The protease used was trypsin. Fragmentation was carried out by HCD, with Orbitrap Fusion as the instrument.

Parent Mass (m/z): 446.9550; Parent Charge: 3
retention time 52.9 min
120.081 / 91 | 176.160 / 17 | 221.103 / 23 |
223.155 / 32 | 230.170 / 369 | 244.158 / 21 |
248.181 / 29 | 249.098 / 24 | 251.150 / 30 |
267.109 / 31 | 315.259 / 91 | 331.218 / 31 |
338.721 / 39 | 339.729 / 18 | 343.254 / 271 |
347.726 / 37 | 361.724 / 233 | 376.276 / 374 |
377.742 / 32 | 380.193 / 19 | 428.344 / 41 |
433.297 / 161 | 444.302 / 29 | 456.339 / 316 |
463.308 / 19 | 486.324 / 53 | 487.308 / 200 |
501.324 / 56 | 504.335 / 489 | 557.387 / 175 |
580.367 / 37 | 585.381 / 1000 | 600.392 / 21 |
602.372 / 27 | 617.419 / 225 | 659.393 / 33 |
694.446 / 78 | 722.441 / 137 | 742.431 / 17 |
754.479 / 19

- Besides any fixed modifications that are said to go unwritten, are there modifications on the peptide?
  Yes, list a TMT 6/10/11-plex tag on the N-terminus and a TMT 6/10/11-plex tag on K7.

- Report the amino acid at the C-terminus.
  Lysine (K)

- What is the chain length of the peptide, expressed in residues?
  Peptide length = 7 residues.

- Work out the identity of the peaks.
  y1 376.276, y2 504.335, y3 617.419, y4 754.479, y4^2+ 377.742, b1 343.254, b2 456.339, b3 585.381, b4 722.441, b4^2+ 361.724, y2-H2O 486.324, y2-NH3 487.308, y2-NH3^2+ 244.158, y3-NH3 600.392, a1 315.259, a2 428.344, a3 557.387, a4 694.446, internal-HL-CO 223.155, internal-EH-H2O 249.098, internal-HL 251.150, internal-EH 267.109, internal-LEH 380.193, cleaved tag 230.170

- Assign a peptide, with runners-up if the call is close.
  [TMT6plex]-LLEHLQK[TMT6plex] (confident, 99%)

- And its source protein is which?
  LD12396p (CG5515, Q95RT3), residues 88 to 94; number of other genes with the same peptide: 1.